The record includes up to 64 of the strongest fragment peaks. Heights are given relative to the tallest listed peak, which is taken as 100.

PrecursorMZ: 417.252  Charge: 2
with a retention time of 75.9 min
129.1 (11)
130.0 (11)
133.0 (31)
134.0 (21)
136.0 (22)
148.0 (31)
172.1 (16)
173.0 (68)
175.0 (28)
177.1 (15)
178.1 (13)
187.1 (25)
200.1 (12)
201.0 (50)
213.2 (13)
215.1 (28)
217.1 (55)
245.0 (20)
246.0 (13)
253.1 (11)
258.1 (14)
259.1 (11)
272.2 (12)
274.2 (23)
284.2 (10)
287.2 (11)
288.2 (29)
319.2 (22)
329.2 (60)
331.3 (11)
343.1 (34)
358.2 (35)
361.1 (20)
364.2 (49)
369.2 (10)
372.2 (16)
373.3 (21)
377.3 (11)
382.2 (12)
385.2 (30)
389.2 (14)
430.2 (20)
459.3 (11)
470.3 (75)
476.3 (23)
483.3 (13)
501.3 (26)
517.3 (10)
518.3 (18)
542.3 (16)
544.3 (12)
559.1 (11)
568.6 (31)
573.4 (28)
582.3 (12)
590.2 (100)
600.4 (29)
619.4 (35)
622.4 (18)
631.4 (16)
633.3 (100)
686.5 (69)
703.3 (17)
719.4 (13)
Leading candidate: SLYPVVR
Estimated probability: 0.99
Molecular formula: C39H64N10O10
Cleavages seen: 5 of 6
Organism: Leishmania donovani
Observed mass: 832.489 Da
Fragment assignments:
633.3,y5
470.3,y4
173.0,a2
201.0,b2
364.2,b3
175.0,y1
274.2,y2
136.0,imm(Y)
373.3,y3

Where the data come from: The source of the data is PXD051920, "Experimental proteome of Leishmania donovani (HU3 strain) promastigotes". The sample originates from Leishmania donovani. Sample details: strain: HU3; material: promastigote cells; time: mid-logarithmic growth phase; medium: RPMI with 10% fetal bovine serum and hemin. Protein cleavage by trypsin. The spectra were recorded on LTQ Orbitrap Velos. Fragment tolerance: 0.5 m/z.